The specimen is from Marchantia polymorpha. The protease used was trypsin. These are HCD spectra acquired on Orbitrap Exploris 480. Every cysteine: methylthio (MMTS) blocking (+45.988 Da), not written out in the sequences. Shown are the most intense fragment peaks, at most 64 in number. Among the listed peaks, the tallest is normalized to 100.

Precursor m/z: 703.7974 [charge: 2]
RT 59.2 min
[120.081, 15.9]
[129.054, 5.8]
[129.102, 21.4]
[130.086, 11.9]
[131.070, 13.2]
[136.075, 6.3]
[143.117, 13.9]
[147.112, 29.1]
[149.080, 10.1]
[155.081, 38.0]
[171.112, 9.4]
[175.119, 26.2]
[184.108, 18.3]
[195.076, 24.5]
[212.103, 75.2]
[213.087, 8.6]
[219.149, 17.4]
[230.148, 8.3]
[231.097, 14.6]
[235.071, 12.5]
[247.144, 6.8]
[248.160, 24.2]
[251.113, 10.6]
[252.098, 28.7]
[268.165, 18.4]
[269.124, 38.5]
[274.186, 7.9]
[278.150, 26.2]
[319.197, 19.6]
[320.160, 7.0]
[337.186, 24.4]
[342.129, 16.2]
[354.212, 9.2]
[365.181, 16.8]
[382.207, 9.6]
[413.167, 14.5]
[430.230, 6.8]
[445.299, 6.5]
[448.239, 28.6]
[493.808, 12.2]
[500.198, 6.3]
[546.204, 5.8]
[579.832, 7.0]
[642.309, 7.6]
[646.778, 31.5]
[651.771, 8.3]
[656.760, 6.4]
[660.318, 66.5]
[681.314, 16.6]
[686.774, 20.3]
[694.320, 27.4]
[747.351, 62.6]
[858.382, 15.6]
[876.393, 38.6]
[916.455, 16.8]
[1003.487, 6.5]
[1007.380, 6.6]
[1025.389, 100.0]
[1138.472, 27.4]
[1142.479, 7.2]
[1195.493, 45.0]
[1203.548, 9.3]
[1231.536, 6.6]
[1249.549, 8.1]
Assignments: y1 at 147.11 | y2 at 248.16 | y3 at 319.20 | y4 at 448.24 | y6 at 660.32 | y7 at 747.35 | y8 at 876.39 | y9 at 1025.39 | y10 at 1138.47 | y11 at 1195.49 | y12²⁺ at 646.78 | b2 at 212.10 | b3 at 269.12 | b4 at 382.21 | y1-H2O at 129.10 | y1-NH3 at 130.09 | y2-H2O at 230.15 | y4-H2O at 430.23 | y6-H2O at 642.31 | y8-H2O at 858.38 | y9-H2O at 1007.38 | b2-NH3 at 195.08 | b3-H2O at 251.11 | b3-NH3 at 252.10 | b4-NH3 at 365.18 | a2 at 184.11 | a4 at 354.21 | int(GL-CO) at 143.12 | int(PG) at 155.08 | int(GL) at 171.11 | int(PD) at 213.09 | int(PGL) at 268.17 | int(PDE) at 342.13 | int(PDEA) at 413.17 | int(PGLCE) at 546.20
Hits:
1) NPGLCESPDEATK 0.99
Modified residues: only the fixed ones | Mass error: -3.6 ppm | Matched intensity: 72% | Backbone bonds with an ion: 11 of 12 | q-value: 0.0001 | Order not fixed by the main ion series: P8-D9